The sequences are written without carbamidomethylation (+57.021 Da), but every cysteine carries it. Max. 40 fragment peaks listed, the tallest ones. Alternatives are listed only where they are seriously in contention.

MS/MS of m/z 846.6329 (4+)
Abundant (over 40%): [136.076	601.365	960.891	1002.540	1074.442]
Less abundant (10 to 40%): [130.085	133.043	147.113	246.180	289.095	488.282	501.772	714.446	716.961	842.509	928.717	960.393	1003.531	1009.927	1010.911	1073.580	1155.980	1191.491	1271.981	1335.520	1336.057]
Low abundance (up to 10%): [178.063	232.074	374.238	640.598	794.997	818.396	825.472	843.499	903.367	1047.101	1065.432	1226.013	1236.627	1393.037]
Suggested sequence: NSHNGFGFCEFLHEQDVEYACQILNQVK
Probability correct: 90%
Modifications: only the fixed ones
Share of listed intensity explained: 83%
Bond coverage: 12 of 27
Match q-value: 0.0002
Protein: Spliceosome-associated protein 49 (sap49, O14102)
Residues: 49-76
Order not fixed by the main ion series: N1-D16
Peak labels: 147.113 (y1 +K); 246.180 (y2 +V); 374.238 (y3 +Q); 488.282 (y4 +N); 601.365 (y5 +L); 714.446 (y6 +I); 842.509 (y7 +Q); 1002.540 (y8 +C); 501.772 (y8 2+); 1073.580 (y9 +A); 1236.627 (y10 +Y); 960.393 (b16 2+); 640.598 (b16 3+); 1009.927 (b17 2+ +V); 1074.442 (b18 2+ +E); 1155.980 (b19 2+ +Y); 1191.491 (b20 2+ +A); 1335.520 (b22 2+ +CQ); 130.085 (y1-NH3); 825.472 (y7-NH3); 1065.432 (b18-H2O 2+); 232.074 (int(AC)); 289.095 (int(CQ)); 133.043 (imm C(cam)); 136.076 (imm Y); 960.891 (b16 2+ 13C)

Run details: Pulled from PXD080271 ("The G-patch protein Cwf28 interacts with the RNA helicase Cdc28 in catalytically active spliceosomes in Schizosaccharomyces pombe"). Species sampled: Schizosaccharomyces pombe. Sample conditions: strain: h- cwf28-TAP::KanMX4; genotype: Cwf28 C-terminally TAP-tagged; material: tandem affinity purification eluate from cells; treatment: bait: Cwf28-TAP; medium: YE + 5S, 32 °C; extract: tandem affinity purification, tryptic digest. The digestion used trypsin. Recorded with HCD fragmentation (instrument: LTQ Orbitrap Elite).